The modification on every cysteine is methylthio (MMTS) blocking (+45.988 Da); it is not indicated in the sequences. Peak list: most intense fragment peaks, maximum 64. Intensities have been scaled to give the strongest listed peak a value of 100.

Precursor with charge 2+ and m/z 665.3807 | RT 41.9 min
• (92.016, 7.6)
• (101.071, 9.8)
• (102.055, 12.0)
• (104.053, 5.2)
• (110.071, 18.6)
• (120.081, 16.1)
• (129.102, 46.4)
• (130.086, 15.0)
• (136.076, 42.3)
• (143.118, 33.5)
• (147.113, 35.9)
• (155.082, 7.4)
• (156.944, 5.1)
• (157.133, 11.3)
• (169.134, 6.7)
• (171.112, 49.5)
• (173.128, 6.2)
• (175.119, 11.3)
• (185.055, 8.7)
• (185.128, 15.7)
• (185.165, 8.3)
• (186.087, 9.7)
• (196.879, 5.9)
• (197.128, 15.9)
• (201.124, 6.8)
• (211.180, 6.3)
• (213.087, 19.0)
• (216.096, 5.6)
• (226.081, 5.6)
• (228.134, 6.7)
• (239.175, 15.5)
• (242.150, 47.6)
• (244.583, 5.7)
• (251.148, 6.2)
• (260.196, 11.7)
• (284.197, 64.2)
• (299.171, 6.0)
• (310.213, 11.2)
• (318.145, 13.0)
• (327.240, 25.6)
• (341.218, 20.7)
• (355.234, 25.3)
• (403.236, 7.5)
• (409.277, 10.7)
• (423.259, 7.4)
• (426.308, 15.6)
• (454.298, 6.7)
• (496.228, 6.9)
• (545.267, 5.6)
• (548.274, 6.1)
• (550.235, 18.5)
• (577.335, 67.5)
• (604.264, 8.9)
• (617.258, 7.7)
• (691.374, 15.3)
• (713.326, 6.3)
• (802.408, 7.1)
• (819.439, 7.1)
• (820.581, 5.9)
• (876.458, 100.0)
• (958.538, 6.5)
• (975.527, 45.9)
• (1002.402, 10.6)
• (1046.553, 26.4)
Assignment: LGLAVGQNPGYLK
Assignment confidence: 0.99
Mods: none | Calculated mass: 1328.7452 Da | Mass error: +1.2 ppm | Share of listed intensity explained: 71% | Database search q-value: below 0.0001 | Protein match: Prohibitin (LOC103510840, A0A1S3D3S4) | Location: 238-250 | Neutral mass: 1328.747 Da
Fragment annotation:
• (92.016, 7.6) "unassigned"
• (101.071, 9.8) "immonium Q"
• (102.055, 12.0) "unassigned"
• (104.053, 5.2) "unassigned"
• (110.071, 18.6) "unassigned"
• (120.081, 16.1) "unassigned"
• (129.102, 46.4) "y1-H2O+"
• (130.086, 15.0) "y1-NH3+"
• (136.076, 42.3) "immonium Y"
• (143.118, 33.5) "a2+"
• (147.113, 35.9) "y1+"
• (155.082, 7.4) "internal PG"
• (156.944, 5.1) "unassigned"
• (157.133, 11.3) "internal LA-CO"
• (169.134, 6.7) "unassigned"
• (171.112, 49.5) "b2+"
• (173.128, 6.2) "unassigned"
• (175.119, 11.3) "unassigned"
• (185.055, 8.7) "unassigned"
• (185.128, 15.7) "internal LA"
• (185.165, 8.3) "unassigned"
• (186.087, 9.7) "internal GQ"
• (196.879, 5.9) "unassigned"
• (197.128, 15.9) "unassigned"
• (201.124, 6.8) "unassigned"
• (211.180, 6.3) "unassigned"
• (213.087, 19.0) "unassigned"
• (216.096, 5.6) "unassigned"
• (226.081, 5.6) "unassigned"
• (228.134, 6.7) "internal AVG"
• (239.175, 15.5) "unassigned"
• (242.150, 47.6) "internal GLA"
• (244.583, 5.7) "unassigned"
• (251.148, 6.2) "unassigned"
• (260.196, 11.7) "y2+"
• (284.197, 64.2) "b3+"
• (299.171, 6.0) "unassigned"
• (310.213, 11.2) "unassigned"
• (318.145, 13.0) "internal PGY"
• (327.240, 25.6) "a4+"
• (341.218, 20.7) "internal GLAV"
• (355.234, 25.3) "b4+"
• (403.236, 7.5) "unassigned"
• (409.277, 10.7) "unassigned"
• (423.259, 7.4) "y3+"
• (426.308, 15.6) "a5+"
• (454.298, 6.7) "b5+"
• (496.228, 6.9) "unassigned"
• (545.267, 5.6) "unassigned"
• (548.274, 6.1) "unassigned"
• (550.235, 18.5) "unassigned"
• (577.335, 67.5) "y5+"
• (604.264, 8.9) "unassigned"
• (617.258, 7.7) "unassigned"
• (691.374, 15.3) "y6+"
• (713.326, 6.3) "unassigned"
• (802.408, 7.1) "y7-NH3+"
• (819.439, 7.1) "y7+"
• (820.581, 5.9) "unassigned"
• (876.458, 100.0) "y8+"
• (958.538, 6.5) "unassigned"
• (975.527, 45.9) "y9+"
• (1002.402, 10.6) "unassigned"
• (1046.553, 26.4) "y10+"

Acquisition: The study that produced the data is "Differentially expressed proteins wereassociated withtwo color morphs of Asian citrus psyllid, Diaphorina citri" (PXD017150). Organism: Diaphorina citri. Protease used: trypsin. Which instrument? Q Exactive.